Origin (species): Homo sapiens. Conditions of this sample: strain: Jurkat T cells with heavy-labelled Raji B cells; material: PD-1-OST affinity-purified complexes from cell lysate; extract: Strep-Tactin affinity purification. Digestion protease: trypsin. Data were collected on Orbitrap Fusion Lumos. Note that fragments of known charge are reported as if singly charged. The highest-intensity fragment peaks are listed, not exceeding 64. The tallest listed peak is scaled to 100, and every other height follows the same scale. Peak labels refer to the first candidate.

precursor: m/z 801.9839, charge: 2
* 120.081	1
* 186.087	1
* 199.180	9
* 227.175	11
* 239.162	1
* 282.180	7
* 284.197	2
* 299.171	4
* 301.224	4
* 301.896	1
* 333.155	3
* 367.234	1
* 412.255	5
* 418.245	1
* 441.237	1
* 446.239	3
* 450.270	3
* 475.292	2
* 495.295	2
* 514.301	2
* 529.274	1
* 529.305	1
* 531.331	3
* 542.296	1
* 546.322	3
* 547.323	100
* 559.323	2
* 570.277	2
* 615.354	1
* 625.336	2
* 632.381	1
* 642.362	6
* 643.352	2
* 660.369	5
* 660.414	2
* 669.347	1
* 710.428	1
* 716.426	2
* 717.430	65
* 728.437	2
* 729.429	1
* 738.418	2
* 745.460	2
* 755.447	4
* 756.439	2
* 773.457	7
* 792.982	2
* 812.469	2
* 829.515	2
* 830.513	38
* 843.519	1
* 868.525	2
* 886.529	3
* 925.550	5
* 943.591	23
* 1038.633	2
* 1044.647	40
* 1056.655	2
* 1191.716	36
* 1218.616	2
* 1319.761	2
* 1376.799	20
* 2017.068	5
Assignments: y2 = 282.180; y4 = 450.270; y5 = 547.323; y6 = 660.414; y7 = 717.430; y8 = 830.513; y10 = 1044.647; y11 = 1191.716; y12 = 1319.761; y13 = 1376.799; b2 = 227.175; b3 = 284.197; b4 = 412.255; b5 = 559.323; b6 = 660.369; b7 = 773.457; b8 = 886.529; b10 = 1056.655; b5-NH3 = 542.296; b6-H2O = 642.362; b6-NH3 = 643.352; b7-H2O = 755.447; b7-NH3 = 756.439; b8-H2O = 868.525; b9-H2O = 925.550; b10-H2O = 1038.633; a2 = 199.180; a5 = 531.331; a6 = 632.381; a7 = 745.460; parent-H2O++ = 792.982; int GQ = 186.087; int LGQ = 299.171; int GQF = 333.155; int LGQF = 446.239; int FTLI = 475.292; imm. F = 120.081
Best candidate: LLGQFTLIGIPPAPR[+10.0083]
Match probability: 99%
Runners-up: n/a
Chemical formula: C70[13C]6H125N15[15N]4O18; Theoretical neutral mass: 1601.9533 Da; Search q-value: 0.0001; Organism: Homo sapiens; Observed mass: 1601.953 Da; Residues the ladder does not order: P12-A13, P14-R15